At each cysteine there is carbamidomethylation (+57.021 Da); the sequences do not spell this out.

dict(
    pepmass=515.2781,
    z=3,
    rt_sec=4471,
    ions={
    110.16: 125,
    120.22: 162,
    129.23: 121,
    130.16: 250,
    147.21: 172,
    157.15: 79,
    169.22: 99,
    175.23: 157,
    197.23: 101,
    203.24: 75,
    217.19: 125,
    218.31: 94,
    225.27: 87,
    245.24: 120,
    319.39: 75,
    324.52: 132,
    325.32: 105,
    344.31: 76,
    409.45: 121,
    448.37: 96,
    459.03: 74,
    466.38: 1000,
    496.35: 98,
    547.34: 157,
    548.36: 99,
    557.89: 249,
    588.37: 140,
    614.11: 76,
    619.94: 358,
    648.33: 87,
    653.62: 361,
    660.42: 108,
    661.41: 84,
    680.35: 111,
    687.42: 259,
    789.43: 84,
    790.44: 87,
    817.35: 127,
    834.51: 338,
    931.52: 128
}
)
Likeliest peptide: [+26.0157]-LIDQSTAEIVETAK
Posterior probability: 85%
Alternative assignments: none found
Monoisotopic mass: 1542.8141 Da
Mass error: -1.1 ppm
Intensity explained: 18%
Cleavages seen: 7 of 13
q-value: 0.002
Neutral mass: 1542.812 Da
Residues the ladder does not order: L1-Q4, S5-A7, T12-A13
Matched peaks: 147.21 -> y1 | 319.39 -> y3 | 448.37 -> y4 | 547.34 -> y5 | 660.42 -> y6 | 789.43 -> y7 | 496.35 -> b4 | 130.16 -> y1-NH3 | 225.27 -> a2

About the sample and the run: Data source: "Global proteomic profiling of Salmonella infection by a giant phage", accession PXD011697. The sample: organism: Salmonella enterica serovar Typhimurium; material: cells; medium: M9CA medium with glucose. Cleaved with trypsin. Measured on Orbitrap Fusion Lumos. Expect fragment mass errors of up to 0.5 m/z.